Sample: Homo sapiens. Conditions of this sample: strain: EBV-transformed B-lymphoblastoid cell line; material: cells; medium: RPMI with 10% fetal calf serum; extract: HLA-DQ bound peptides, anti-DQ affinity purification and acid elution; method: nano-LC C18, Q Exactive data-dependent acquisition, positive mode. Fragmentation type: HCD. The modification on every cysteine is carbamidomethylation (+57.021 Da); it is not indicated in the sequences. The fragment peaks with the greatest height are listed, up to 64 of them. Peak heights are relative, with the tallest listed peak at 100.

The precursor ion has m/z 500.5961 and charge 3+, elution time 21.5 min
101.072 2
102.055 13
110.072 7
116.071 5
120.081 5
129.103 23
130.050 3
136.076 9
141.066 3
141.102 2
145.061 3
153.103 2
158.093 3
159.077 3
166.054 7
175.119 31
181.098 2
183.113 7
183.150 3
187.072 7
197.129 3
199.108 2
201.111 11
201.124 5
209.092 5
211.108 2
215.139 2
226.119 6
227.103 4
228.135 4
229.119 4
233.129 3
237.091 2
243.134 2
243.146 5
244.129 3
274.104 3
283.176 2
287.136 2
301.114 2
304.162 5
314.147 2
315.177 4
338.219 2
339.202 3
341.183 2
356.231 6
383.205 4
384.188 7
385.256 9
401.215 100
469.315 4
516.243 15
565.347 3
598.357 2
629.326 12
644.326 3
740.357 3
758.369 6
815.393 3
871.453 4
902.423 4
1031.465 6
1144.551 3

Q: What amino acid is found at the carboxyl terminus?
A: It is arginine (R).

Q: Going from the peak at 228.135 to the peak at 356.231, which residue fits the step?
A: Peak-to-peak difference 128.096; matches lysine (K), residue mass 128.095.

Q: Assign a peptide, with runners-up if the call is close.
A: {"LNKIESGELDPER": "very strong, 99%"}

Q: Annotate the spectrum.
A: y(3) = 401.215, y(1) = 175.119, y(4) = 516.243, E immonium = 102.055, y(5) = 629.326, y(3) 2+ = 201.111, y(3)-NH3 = 384.188, int. GE = 187.072, y(9) = 1031.465, y(6) = 758.369, b(3) = 356.231, y(2) = 304.162, int. LD-CO = 201.124, int. NK = 243.146, int. PE-H2O = 209.092, y(3)-H2O = 383.205, int. LD = 229.119, int. PE = 227.103, y(8) = 902.423, b(2) = 228.135, b(8) = 871.453, b(4) = 469.315, y(10) = 1144.551, y(7) = 815.393, int. GE-CO = 159.077, int. SG = 145.061, y(1)-NH3 = 158.093, b(3)-NH3 = 339.202, y(6)-H2O = 740.357, int. ESG = 274.104, int. IE = 243.134, b(2)-NH3 = 211.108, int. IE-CO = 215.139, int. PE-CO = 199.108, b(5) = 598.357, y(2)-NH3 = 287.136, b(3)-H2O = 338.219

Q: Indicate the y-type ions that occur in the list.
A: y1, y2, y3, y4, y5, y6, y7, y8, y9 and y10.